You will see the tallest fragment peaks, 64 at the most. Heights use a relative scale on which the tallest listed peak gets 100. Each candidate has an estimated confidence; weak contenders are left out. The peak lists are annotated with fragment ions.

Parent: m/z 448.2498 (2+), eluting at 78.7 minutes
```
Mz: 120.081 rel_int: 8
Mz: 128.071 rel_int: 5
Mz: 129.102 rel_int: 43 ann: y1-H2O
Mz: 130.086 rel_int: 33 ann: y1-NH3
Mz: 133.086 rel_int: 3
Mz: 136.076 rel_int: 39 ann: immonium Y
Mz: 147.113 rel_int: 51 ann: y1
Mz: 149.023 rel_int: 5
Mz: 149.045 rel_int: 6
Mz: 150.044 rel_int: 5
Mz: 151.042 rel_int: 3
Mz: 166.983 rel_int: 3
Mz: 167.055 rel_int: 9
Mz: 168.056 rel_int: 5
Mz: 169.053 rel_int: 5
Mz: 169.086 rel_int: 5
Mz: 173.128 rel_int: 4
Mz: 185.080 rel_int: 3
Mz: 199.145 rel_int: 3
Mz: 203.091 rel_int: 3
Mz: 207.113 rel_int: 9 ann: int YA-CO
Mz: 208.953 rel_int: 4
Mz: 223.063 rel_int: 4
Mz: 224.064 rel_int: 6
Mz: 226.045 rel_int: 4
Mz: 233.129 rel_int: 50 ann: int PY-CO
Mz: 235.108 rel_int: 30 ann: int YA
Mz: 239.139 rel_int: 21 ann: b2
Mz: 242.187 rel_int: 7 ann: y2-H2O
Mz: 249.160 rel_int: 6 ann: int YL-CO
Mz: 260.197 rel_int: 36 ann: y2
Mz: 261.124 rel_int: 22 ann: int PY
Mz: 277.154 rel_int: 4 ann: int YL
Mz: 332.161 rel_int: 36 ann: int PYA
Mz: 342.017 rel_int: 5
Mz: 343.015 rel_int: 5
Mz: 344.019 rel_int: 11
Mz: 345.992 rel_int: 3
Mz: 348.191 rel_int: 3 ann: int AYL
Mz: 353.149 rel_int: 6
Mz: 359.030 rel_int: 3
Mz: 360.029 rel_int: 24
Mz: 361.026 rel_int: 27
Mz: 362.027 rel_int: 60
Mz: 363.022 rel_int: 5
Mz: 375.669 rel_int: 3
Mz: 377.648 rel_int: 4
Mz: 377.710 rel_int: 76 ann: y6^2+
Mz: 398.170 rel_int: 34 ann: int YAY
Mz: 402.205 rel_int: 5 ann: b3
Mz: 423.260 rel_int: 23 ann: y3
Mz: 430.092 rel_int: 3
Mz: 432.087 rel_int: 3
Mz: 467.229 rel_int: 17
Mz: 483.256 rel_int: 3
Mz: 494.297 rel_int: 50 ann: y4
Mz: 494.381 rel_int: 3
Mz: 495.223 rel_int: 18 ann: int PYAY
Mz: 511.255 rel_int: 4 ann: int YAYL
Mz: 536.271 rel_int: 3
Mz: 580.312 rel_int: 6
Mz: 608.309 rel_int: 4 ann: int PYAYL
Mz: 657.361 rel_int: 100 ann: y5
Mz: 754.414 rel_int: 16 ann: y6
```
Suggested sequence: (+27.99)-IPYAYLK (confidence 90%)
Theoretical neutral mass: 894.4851 Da | Mass error: -0.1 ppm | Cleavages seen: 6 of 6 | Measured neutral mass: 894.485 Da

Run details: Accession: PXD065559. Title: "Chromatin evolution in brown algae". Nuclei isolation and acid extraction of histones, TCA precipitation, short run on 14% SDS-PAGE, in-gel trypsin digestion; nanoLC-MS/MS on C18 with Orbitrap Astral (DDA, HCD) or Orbitrap Exploris 480. Sample details: organism: Undaria pinnatifida; medium: Provasoli enriched seawater; extract: acid-extracted histones, in-gel trypsin digest; method: Orbitrap Astral, data-dependent acquisition. The digestion used trypsin. Peptides were fragmented with HCD.